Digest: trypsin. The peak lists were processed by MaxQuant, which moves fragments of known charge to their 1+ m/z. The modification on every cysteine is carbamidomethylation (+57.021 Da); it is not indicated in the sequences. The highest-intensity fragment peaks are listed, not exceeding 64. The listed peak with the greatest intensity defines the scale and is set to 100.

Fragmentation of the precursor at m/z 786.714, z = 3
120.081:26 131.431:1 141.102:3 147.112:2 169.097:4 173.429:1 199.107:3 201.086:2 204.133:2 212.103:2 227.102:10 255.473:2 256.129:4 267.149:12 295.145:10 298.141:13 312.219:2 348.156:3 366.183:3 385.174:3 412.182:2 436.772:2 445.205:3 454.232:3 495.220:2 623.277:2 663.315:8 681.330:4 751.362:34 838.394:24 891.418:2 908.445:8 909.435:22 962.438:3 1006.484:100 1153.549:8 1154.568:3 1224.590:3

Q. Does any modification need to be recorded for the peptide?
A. No modification to report.

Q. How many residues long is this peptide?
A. It contains 22 residues.

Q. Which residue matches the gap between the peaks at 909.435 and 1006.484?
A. The residue mass of proline (P) is 97.053, which matches the gap of 97.049.

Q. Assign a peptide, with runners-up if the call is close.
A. FFAESVINPEAFPASPAESYGK
Match probability: 99%

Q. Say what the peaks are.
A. 147.112 -> y1 | 204.133 -> y2 | 454.232 -> y4 | 751.362 -> y7 | 838.394 -> y8 | 909.435 -> y9 | 1006.484 -> y10 | 1153.549 -> y11 | 1224.590 -> y12 | 295.145 -> b2 | 366.183 -> b3 | 495.220 -> b4 | 681.330 -> b6 | 908.445 -> b8 | 663.315 -> b6-18 | 891.418 -> b8-17 | 267.149 -> a2 | 141.102 -> int PA-28 | 169.097 -> int PA | 199.107 -> int PE-28 | 201.086 -> int AE | 212.103 -> int NP | 227.102 -> int PE | 256.129 -> int PAS | 298.141 -> int PEA | 348.156 -> int FAE | 385.174 -> int SPAE | 412.182 -> int NPEA | 445.205 -> int PEAF | 120.081 -> imm F